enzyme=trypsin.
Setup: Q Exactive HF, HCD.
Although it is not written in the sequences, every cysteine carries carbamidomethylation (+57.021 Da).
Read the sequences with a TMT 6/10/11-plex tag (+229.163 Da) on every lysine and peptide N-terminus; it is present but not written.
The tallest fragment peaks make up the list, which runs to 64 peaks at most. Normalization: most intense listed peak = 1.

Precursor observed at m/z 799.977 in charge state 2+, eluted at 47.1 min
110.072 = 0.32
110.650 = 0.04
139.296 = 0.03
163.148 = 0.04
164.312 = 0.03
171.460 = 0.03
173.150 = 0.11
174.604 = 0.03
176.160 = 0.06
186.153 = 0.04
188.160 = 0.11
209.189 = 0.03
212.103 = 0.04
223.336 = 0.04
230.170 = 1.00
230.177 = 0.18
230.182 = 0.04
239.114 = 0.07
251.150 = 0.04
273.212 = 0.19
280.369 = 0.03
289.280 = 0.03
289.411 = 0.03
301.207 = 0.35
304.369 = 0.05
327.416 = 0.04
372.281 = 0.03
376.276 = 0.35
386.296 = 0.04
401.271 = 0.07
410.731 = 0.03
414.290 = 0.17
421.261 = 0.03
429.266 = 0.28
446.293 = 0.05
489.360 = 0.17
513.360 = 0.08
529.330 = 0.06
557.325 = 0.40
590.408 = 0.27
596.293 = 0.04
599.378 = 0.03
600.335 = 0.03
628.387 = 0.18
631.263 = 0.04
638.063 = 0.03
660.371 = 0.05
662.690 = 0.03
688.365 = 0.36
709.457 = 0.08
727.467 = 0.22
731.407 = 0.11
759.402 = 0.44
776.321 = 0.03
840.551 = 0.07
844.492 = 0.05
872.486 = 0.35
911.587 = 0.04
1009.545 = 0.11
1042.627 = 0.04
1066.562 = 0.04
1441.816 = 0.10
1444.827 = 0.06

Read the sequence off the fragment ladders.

The precursor is at m/z 799.977, its charge is 2+, and its neutral mass is 1597.939 Da.

y ions, from the C-terminus, starting at water plus a proton (19.018):
y1 376.276: +357.258 = K(+229.16)
y2 489.360: +113.084 = L/I
y3 590.408: +101.048 = T
y4 727.467: +137.059 = H
y5 840.551: +113.084 = L/I
y6 911.587: +71.036 = A
y7 1042.627: +131.040 = M
Intact peptide (MH+) less the final y ion: 556.32 = a gap, not read here

b ladder, starting at 1.007 for a proton, read from the N-terminus:
b1 301.207: +300.200 = A with the terminal +229.16
b2 429.266: +128.059 = Q
b3 557.325: +128.059 = Q
b4 688.365: +131.040 = M
b5 759.402: +71.037 = A
b6 872.486: +113.084 = L/I
b7 1009.545: +137.059 = H
Step from the final b ion to the whole peptide (MH+ - H2O): 571.39 = a gap, not read here

The matched sequence, AQQMALHTLK, has a theoretical mass of 1597.938 Da. The steps do not tell L from I, so the letters chosen there are not shown by the ladders.

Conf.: confident
What each peak is: 110.072 = immonium H; 230.170 = intact tag; 239.114 = internal-HT; 251.150 = internal-LH; 273.212 = a1; 301.207 = b1; 376.276 = y1; 401.271 = a2; 429.266 = b2; 489.360 = y2; 529.330 = a3; 557.325 = b3; 590.408 = y3; 660.371 = a4; 688.365 = b4; 709.457 = y4-H2O; 727.467 = y4; 731.407 = a5; 759.402 = b5; 840.551 = y5; 844.492 = a6; 872.486 = b6; 911.587 = y6; 1009.545 = b7; 1042.627 = y7